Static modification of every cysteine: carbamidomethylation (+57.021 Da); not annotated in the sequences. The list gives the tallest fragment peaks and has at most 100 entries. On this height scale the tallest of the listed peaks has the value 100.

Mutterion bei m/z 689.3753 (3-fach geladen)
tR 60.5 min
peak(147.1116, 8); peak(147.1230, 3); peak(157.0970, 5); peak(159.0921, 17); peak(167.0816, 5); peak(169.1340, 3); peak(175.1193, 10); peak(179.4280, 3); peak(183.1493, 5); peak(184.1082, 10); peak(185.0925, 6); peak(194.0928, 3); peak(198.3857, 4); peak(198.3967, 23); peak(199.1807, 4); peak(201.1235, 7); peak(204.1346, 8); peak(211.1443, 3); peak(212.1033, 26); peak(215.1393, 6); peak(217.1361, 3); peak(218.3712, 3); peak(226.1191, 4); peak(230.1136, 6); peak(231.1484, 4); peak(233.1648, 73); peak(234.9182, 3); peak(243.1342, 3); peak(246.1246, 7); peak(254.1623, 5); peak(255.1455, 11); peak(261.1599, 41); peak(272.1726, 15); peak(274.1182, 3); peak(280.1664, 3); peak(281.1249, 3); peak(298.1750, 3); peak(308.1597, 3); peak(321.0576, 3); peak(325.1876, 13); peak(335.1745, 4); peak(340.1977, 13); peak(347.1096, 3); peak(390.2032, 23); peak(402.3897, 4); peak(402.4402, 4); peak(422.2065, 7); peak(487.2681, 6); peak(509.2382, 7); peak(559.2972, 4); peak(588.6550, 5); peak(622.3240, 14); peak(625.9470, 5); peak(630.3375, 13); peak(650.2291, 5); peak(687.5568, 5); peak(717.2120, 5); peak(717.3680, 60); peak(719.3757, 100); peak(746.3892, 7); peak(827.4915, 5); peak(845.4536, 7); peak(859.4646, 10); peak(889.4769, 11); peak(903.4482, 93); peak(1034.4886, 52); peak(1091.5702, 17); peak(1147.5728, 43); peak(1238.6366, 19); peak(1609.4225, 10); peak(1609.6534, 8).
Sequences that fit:
1) FIEVPNKFTTGLPLSSMGK, near certain
Formula: C95H152N22O27S
Calculated monoisotopic mass: 2065.0918 Da
Share of listed intensity explained: 38%
Observed mass: 2065.104 Da
Fragment assignments: 147.1116 is y1+, 204.1346 is y2+, 233.1648 is a2+, 261.1599 is b2+, 280.1664 is int PLS-H2O, 298.1750 is int PLS, 335.1745 is y3+, 340.1977 is int PNK, 390.2032 is b3+, 422.2065 is y4+, 487.2681 is int PNKF, 509.2382 is y5+, 622.3240 is y6+, 719.3757 is y7+, 889.4769 is y9+, 1091.5702 is y11+, 1238.6366 is y12+

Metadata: Source organism: Schistosoma mansoni. Sample details: material: esophageal fragment; time: adult, 45 days after mouse infection. The protein sample was treated with trypsin for digestion.